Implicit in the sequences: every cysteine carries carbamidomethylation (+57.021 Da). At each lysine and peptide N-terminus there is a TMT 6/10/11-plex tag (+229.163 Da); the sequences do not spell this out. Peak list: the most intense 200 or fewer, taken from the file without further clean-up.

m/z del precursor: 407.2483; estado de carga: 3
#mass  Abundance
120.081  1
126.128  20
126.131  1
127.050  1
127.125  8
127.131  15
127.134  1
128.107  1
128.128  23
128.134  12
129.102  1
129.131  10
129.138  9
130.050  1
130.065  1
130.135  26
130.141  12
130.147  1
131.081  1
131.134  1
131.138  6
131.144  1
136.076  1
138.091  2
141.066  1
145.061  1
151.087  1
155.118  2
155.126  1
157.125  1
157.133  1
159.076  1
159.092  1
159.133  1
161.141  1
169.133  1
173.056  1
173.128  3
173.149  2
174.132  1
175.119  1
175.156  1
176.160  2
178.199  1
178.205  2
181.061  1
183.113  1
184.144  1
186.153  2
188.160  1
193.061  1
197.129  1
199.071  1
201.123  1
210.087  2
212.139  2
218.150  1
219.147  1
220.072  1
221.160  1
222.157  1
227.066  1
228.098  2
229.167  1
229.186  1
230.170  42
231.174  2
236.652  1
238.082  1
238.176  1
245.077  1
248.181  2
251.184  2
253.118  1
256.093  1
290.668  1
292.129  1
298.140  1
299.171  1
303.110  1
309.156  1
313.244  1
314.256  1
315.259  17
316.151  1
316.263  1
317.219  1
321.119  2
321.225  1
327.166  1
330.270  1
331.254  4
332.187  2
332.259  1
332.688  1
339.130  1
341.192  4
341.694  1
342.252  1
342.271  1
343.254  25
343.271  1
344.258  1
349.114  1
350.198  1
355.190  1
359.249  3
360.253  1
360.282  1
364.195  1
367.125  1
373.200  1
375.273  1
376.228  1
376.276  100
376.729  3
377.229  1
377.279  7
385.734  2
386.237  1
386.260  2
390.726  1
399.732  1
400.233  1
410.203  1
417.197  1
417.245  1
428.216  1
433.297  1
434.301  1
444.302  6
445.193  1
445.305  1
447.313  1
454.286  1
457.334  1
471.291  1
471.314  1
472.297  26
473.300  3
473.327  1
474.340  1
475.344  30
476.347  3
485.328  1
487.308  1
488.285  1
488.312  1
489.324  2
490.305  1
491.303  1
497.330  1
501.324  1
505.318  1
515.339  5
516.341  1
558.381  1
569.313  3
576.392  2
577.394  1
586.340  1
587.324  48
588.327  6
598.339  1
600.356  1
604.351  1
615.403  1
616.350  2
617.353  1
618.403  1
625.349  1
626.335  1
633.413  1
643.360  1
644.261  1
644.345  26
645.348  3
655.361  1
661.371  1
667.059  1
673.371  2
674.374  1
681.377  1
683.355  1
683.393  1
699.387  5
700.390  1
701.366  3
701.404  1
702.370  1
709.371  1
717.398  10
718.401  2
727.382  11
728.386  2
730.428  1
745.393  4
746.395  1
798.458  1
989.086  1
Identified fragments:
ion	m/z
y1 +K	376.276
y2 +V	475.344
y2^2	238.176
y3 +T	576.392
y4 +G	633.413
b1 +I	343.254
b2 +E	472.297
b3 +D	587.324
b4 +G	644.345
b5 +T	745.393
y1-17	359.249
y2-18	457.334
y3-18	558.381
y4-18	615.403
y5-18	730.428
b2-18	454.286
b3-18	569.313
b4-18	626.335
b5-18	727.382
a1	315.259
a2	444.302
a4	616.350
a5	717.398
internal GT-28	131.081
internal GT-18	141.066
internal DG-28	145.061
internal GT	159.076
internal DG	173.056
internal TV-28	173.128
internal TV-18	183.113
internal TV	201.123
internal ED-18	227.066
internal ED	245.077
intact tag	230.170
reporter ion	126.128
reporter ion	126.131
reporter ion	127.125
reporter ion	127.131
reporter ion	127.134
reporter ion	128.128
reporter ion	128.134
reporter ion	129.131
reporter ion	129.138
reporter ion	130.135
reporter ion	130.141
reporter ion	130.147
reporter ion	131.134
reporter ion	131.138
reporter ion	131.144
internal TV-28 isotope	174.132
intact tag isotope	231.174
a1 isotope	316.263
b1 isotope	344.258
y1-17 isotope	360.253
y1 isotope	377.279
a2 isotope	445.305
b2 isotope	473.300
y2 isotope	476.347
y3 isotope	577.394
b3 isotope	588.327
a4 isotope	617.353
b4 isotope	645.348
a5 isotope	718.401
b5-18 isotope	728.386
b5 isotope	746.395
Candidate sequences:
* IEDGTVK [99%]
Elemental formula: C48[13C]8H96N10[15N]2O17
Calculated monoisotopic mass: 1218.7225 Da
Explained intensity: 83%
Cleavages seen: 6 of 6
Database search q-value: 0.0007

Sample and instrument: The biological material was derived from Mus musculus. Sample conditions: run type: fraction series; material: liver; genotype: Hlcs floxed; time: 24 h fasted; tmt mix: eGFP-injected control and iCre-injected Hlcs liver knockout; fraction: 15. Proteins were subjected to digestion with trypsin. How were the spectra acquired? On Orbitrap Fusion Lumos, using HCD.